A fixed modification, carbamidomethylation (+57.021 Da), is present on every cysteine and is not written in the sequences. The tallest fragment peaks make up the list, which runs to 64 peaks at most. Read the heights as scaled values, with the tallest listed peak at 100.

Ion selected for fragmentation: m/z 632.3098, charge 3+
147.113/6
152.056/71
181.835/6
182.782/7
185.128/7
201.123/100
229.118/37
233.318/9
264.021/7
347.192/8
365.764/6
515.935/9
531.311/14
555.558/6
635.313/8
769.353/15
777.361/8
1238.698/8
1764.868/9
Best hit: DLIQNNDDHDAIAIAEK (prob. 90%)
Mods: none
Chemical formula: C79H127N23O31
Mass error: +0.4 ppm
Backbone bonds with an ion: 5 of 16
Protein's organism: Caenorhabditis elegans
Measured neutral mass: 1893.908 Da
Annotation: y1 147.11; internal AI 185.13; a2 201.12; b2 229.12; y3 347.19; y5 531.31; y14²⁺ 777.36

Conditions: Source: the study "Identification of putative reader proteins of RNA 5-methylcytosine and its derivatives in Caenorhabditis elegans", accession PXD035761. Species: Caenorhabditis elegans. Experimental condition: material: whole worm lysate, RNA bait pulldown; time: gravid adult; medium: NGM plates with E. coli HB101. Protease: trypsin. Instrument: Q Exactive. Fragments with a clear isotope pattern were recalculated as singly charged ions.